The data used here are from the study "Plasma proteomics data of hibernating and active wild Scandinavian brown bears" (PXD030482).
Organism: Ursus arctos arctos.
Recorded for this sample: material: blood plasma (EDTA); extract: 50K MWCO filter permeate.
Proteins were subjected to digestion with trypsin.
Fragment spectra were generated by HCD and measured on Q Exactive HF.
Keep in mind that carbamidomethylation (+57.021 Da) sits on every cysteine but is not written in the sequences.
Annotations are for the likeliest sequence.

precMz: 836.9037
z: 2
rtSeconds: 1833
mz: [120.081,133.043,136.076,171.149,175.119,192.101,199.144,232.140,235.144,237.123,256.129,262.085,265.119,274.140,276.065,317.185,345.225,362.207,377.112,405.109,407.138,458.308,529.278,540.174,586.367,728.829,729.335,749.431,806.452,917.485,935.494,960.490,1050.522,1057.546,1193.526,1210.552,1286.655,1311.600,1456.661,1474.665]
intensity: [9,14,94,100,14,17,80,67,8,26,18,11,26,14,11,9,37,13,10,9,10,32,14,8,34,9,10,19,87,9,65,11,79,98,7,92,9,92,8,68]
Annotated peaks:
133.04  immonium C(cam)
136.08  immonium Y
171.15  a2
175.12  y1
199.14  b2
232.14  y2
237.12  YT-CO internal
262.09  TC internal
265.12  YT internal
276.07  CD internal
345.23  y3
362.21  b3
377.11  TCD internal
405.11  CDE internal
458.31  y4
540.17  YTCD internal
586.37  y5
728.83  y12-H2O(2+)
729.34  y12-H2O(2+) 13C
749.43  y6
806.45  y7
917.49  y8-H2O
935.49  y8
1050.52  y9
1193.53  y10-NH3
1210.55  y10
1311.60  y11
1456.66  y12-H2O
1474.67  y12
Candidate: VVYTCDEGYQLLGR
P(correct): 99%
Chemical formula: C73H113N19O24S; Monoisotopic mass: 1671.7927 Da